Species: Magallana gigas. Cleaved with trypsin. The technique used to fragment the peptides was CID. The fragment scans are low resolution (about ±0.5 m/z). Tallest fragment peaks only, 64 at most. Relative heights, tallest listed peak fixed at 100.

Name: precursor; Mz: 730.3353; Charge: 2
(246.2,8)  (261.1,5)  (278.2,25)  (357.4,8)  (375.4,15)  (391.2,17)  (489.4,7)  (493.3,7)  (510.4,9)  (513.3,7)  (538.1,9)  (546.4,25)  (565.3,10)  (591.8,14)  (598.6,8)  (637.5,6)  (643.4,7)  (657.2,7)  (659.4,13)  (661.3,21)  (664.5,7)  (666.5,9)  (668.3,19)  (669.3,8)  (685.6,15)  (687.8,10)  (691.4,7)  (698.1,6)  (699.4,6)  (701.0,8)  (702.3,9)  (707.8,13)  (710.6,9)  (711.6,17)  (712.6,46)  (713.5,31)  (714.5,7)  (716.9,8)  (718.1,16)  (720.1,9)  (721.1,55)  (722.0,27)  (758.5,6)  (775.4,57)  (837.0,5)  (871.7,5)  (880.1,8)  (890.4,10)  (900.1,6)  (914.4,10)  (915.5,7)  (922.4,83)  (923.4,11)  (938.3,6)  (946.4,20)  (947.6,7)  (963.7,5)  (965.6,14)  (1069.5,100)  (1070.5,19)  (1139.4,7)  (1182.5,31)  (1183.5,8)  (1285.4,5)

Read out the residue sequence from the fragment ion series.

The precursor at m/z 730.3353 with charge 2+ has a neutral mass of 1458.656 Da.

From a start of water plus a proton (19.018), the y ions read from the C-terminal end:
y ion 375.4: +356.4 = a gap that this step does not resolve
y ion 489.4: +114.0 = N
y ion 546.4: +57.0 = G
y ion 661.3: +114.9 = D
y ion 775.4: +114.1 = N
y ion 922.4: +147.0 = F
y ion 1069.5: +147.1 = F
y ion 1182.5: +113.0 = L/I
Last y ion to MH+: 277.2 = a gap that could be N + Y

The b ladder begins at 1.007 (a proton) and is read from the N-terminus:
b2 278.2: +277.2 = a gap that could be N + Y
b3 391.2: +113.0 = L/I
b ion 914.4: +523.2 = a gap that this step does not resolve
b ion 1285.4: +371.0 = a gap that this step does not resolve
From the last b ion up to MH+ less water: 156.3 = R

The complement of y 375.4 lies 200.1 from b 1285.4: a gap that could be A + E, or C + P, or L/I + S, or T + V

Putting the steps together: [277.2]LFFNDGN[200.1]R. This is not a full sequence. L = Leu or Ile.

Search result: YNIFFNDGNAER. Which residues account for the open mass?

- YN: calculated 277.106, observed 277.2
- AE: calculated 200.080, observed 200.1
Total: 1458.653 Da calculated, 1458.656 Da from the precursor.

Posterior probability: 99%
Peak labels: {"y9": 1069.5, "y8": 922.4, "y7": 775.4, "precursor-H2O++": 721.1, "y10": 1182.5, "y5": 546.4, "b2": 278.2, "y6": 661.3, "b5-NH3": 668.3, "y9 isotope": 1070.5, "b3": 391.2, "y3": 375.4, "y10++": 591.8, "y8 isotope": 923.4, "b7": 914.4, "a4": 510.4, "b5-NH3 isotope": 669.3, "y10 isotope": 1183.5, "y3-H2O": 357.4, "b7 isotope": 915.5, "y4": 489.4, "y6-H2O": 643.4, "y7-NH3": 758.5, "b2-NH3": 261.1, "b11": 1285.4}